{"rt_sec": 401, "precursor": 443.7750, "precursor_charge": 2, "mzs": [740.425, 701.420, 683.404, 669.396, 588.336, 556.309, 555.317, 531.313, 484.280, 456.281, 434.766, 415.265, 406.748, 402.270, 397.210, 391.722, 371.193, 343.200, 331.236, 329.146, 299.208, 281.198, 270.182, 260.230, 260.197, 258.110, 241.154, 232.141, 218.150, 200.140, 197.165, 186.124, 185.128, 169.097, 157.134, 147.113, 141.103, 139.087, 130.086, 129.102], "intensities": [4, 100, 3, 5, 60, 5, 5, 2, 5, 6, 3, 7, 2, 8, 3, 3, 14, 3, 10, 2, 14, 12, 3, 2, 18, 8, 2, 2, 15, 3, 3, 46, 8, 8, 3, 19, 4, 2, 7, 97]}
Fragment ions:
mz,ion
147.113,y1 +K
218.150,y2 +A
331.236,y3 +I
402.270,y4 +A
531.313,y5 +E
588.336,y6 +G
701.420,y7 +L
415.265,y8^2+ +K
186.124,b2 +GK
299.208,b3 +L
556.309,b6 +GEA
669.396,b7 +I
740.425,b8 +A
129.102,y1-18
130.086,y1-17
200.140,y2-18
683.404,y7-18
406.748,y8-17^2+
169.097,b2-17
281.198,b3-18
434.766,precursor-18^2+
157.134,internal AI-28
185.128,internal AI
258.110,internal GEA
371.193,internal LGEA
Best hit: GKLGEAIAK
Conf.: 90%
Not ruled out: none in contention
Mods: none
Formula: C39H71N11O12
Calculated mass: 885.5284 Da
Precursor mass error: +8.0 ppm
Cleavages seen: 8 of 8
Source protein: Probable membrane transporter protein (SAMN02745219_00146, A0A1M6AHI6)
Position in protein: 51-59
Observed mass: 885.535 Da

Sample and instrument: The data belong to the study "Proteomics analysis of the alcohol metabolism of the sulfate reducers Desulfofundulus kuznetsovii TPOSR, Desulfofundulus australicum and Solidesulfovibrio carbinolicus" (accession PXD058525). Label-free proteomics of sulfate-reducing bacteria grown on different alcohols as electron donors, with lactate as a non-alcohol control, to identify the alcohol dehydrogenases and aldehyde oxidoreductases used. Desulfofundulus kuznetsovii TPOSR was grown on methanol, ethanol, propanediols, butanol, pentanol and heptanol, with and without cobalt and vitamin B12. Desulfofundulus australicum and Solidesulfovibrio carbinolicus were grown on methanol, ethanol and lactate, in biological triplicates. Recorded for this sample: organism: Desulfofundulus kuznetsovii; strain: TPOSR; material: cells; genotype: wild type; treatment: electron donor: lactate (control); dose: 20 mM; time: mid-exponential phase; setting: 55 °C. Protein cleavage by trypsin. Which instrument and fragmentation? Orbitrap Exploris 480 and HCD.